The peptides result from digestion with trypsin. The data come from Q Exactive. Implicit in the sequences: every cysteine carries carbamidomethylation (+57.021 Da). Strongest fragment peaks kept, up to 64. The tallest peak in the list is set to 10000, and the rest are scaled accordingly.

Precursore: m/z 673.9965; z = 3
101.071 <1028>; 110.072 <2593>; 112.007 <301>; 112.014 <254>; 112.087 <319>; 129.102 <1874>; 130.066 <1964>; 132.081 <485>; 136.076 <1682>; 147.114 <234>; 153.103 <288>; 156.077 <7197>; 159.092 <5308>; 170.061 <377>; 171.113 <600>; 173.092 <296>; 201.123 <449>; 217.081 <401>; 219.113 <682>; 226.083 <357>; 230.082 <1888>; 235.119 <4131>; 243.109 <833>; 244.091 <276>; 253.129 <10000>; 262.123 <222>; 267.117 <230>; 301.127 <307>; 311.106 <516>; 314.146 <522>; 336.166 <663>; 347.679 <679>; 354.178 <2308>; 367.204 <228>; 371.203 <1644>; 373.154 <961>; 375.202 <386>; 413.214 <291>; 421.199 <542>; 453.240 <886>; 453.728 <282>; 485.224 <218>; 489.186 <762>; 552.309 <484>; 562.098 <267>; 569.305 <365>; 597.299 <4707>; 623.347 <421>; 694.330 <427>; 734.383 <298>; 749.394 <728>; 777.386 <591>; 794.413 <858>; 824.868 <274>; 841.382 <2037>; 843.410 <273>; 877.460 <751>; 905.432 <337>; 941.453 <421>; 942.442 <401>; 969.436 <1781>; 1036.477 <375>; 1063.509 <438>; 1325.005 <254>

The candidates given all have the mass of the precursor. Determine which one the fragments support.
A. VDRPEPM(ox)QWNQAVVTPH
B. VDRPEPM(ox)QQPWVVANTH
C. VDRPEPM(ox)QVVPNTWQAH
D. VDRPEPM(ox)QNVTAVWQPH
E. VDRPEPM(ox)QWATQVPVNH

(A)

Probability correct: 0.99
Peak identities: 156.077 [y1] | 253.129 [y2] | 354.178 [y3] | 453.240 [y4] | 552.309 [y5] | 623.347 [y6] | 371.203 [b3] | 597.299 [b5] | 347.679 [b6^2] | 841.382 [b7] | 421.199 [b7^2] | 969.436 [b8] | 485.224 [b8^2] | 235.119 [y2-H2O] | 336.166 [y3-H2O] | 734.383 [y7-NH3] | 367.204 [y7-H2O^2] | 777.386 [b7-CH4SO] | 569.305 [a5] | 941.453 [a8] | 171.113 [internal AV] | 201.123 [internal VT] | 243.109 [internal NQ] | 301.127 [internal WN] | 314.146 [internal NQA] | 373.154 [internal PM(ox)Q] | 413.214 [internal NQAV] | 101.071 [imm(Q)] | 110.072 [imm(H)] | 112.087 [imm(R-NH3)] | 159.092 [imm(W)]